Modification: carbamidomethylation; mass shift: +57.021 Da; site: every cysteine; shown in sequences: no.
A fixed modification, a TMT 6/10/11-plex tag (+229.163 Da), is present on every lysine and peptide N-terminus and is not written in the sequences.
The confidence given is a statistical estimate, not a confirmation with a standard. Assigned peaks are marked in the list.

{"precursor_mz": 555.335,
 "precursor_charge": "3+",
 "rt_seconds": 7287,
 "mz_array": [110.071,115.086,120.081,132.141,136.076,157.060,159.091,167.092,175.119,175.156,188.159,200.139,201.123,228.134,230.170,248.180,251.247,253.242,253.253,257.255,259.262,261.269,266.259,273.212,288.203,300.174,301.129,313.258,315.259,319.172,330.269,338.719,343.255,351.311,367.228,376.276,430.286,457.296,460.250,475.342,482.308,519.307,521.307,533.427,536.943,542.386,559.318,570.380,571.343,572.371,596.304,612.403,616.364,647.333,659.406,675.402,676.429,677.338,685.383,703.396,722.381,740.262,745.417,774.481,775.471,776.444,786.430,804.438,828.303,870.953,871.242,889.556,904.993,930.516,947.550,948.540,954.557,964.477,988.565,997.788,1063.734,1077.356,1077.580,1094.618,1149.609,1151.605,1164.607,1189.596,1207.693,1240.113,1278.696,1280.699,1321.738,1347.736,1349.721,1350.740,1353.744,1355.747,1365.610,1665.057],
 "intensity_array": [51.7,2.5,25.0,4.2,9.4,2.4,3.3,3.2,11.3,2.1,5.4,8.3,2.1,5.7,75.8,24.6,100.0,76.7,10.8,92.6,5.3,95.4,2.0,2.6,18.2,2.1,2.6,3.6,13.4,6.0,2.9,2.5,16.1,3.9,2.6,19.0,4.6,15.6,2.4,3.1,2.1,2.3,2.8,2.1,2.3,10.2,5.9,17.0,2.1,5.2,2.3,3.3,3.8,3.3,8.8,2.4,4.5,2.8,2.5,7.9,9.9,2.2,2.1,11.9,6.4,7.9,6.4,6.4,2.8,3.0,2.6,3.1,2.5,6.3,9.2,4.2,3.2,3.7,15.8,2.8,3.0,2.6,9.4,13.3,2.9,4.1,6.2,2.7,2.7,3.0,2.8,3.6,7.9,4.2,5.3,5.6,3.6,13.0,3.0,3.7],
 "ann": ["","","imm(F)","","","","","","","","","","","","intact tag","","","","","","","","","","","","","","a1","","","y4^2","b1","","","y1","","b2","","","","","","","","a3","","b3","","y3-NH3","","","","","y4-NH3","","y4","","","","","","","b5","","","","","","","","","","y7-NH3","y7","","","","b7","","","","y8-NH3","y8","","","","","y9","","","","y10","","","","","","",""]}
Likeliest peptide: INIFGVDSGRK (99%)
Formula: C69[13C]8H128N18[15N]2O20
Calculated monoisotopic mass: 1662.9823 Da
Explained intensity: 28%
Cleavages seen: 7 of 10
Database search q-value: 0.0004
Order not shown by the fragments: V6-D7, S8-R10

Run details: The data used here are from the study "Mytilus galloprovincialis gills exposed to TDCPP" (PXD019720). Sample organism: Mytilus galloprovincialis. Experimental condition: run type: fraction series; material: gills; mixed conditions: control, solvent control (acetone) and TDCPP 10 µg/L at 7 and 28 days; extract: high pH reversed-phase peptide fraction; fraction: fraction 8. Digestion of the proteins employed trypsin. Instrument for these spectra: LTQ Orbitrap Elite.